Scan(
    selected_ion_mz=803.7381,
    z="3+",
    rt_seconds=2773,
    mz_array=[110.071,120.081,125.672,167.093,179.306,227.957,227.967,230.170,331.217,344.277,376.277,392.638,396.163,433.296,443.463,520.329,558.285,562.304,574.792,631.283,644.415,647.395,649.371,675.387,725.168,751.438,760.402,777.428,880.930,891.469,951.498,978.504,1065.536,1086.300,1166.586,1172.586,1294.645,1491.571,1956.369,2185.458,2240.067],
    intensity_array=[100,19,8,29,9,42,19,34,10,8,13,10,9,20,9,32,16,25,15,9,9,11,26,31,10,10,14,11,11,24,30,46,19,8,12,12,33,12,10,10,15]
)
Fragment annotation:
ion	m/z
H immonium	110.071
y7	978.504
intact tag	230.170
b11	1294.645
y3	520.329
b5	675.387
b7	951.498
y4	649.371
b4	562.304
y6	891.469
y2	433.296
F immonium	120.081
b8	1065.536
y8^2	558.285
y5-NH3	760.402
y1	376.277
b9	1166.586
y9	1172.586
y5	777.428
a5	647.395
b15^2	880.930
b1	331.217
internal GHSN	396.163
Match: [TMT6plex]-TSSGIEFNTAGHSNQESGK[TMT6plex]
Estimated confidence: confident, 99%
PTMs: a TMT 6/10/11-plex tag on the N-terminus and a TMT 6/10/11-plex tag on K19
Elemental formula: C95[13C]8H163N27[15N]2O37
Theoretical neutral mass: 2408.1974 Da
Precursor error: -2.0 ppm
Explained intensity: 70%
Bonds covered: 15 of 18
Source protein: Voltage-dependent anion-selective channel (porin, Q94920)
Protein positions: 34-52
Species: Drosophila melanogaster
Neutral mass: 2408.192 Da
Order not shown by the fragments: S2-G4, E6-F7

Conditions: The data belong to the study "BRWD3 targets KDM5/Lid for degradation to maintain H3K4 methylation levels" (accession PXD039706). The analysed material came from Drosophila melanogaster. 18-24 h embryos lysed in NP40 buffer; anti-HA magnetic bead IP; methanol/chloroform precipitation, trypsin digestion, TMT10plex labelling, pooled; MudPIT (C18/SCX) nanoLC-MS/MS with data-dependent HCD on Orbitrap. Sample details: material: embryos; time: 18-24 h after egg laying; extract: anti-HA immunoprecipitation; mixed conditions: BRWD3-HA IP and Oregon-R control IP, 3 replicates each. The protease here was trypsin. Recorded with HCD fragmentation (instrument: Orbitrap Fusion).